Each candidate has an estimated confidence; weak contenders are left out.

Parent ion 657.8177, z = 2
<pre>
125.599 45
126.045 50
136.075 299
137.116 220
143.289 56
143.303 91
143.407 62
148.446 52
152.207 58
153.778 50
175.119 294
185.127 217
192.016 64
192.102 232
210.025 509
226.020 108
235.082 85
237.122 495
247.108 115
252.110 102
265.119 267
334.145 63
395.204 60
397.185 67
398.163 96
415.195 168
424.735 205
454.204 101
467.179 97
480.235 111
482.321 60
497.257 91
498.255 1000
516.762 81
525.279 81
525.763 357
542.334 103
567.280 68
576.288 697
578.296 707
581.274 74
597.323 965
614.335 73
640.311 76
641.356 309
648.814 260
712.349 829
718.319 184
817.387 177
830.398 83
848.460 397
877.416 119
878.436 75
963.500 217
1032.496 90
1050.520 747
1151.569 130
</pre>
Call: YTSDK(+8)DVPSER(+10), very high, 99%
Calculated monoisotopic mass: 1313.6218 Da
Matched intensity: 65%
Backbone bonds with an ion: 8 of 10
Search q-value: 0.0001
Protein: Pre-mRNA-splicing factor CWC22 homolog (CWC22, Q9HCG8)
Location: 784-794
Peak identities: {"498.255": "y4", "597.323": "y5", "712.349": "y6", "1050.520": "y9", "576.288": "y10^2", "237.122": "a2", "848.460": "y7", "525.763": "y9^2", "136.075": "Imm-Y", "265.119": "b2", "648.814": "prec-H2O^2", "963.500": "y8", "185.127": "y1", "424.735": "y7^2", "718.319": "b6", "817.387": "b7", "1151.569": "y10", "247.108": "b2-H2O", "454.204": "internal SDK(+8)D", "467.179": "b4", "1032.496": "y9-H2O", "516.762": "y9-H2O^2", "567.280": "y10-H2O^2", "334.145": "b3-H2O"}

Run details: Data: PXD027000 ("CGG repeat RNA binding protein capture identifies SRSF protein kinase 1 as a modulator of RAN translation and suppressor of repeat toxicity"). Biological source: Homo sapiens. The sample: strain: HEK293T; material: cells; extract: FLAG pull-down of PP7-tagged RNA. Protein cleavage by trypsin. Fragmentation by HCD; spectra measured on Orbitrap Fusion.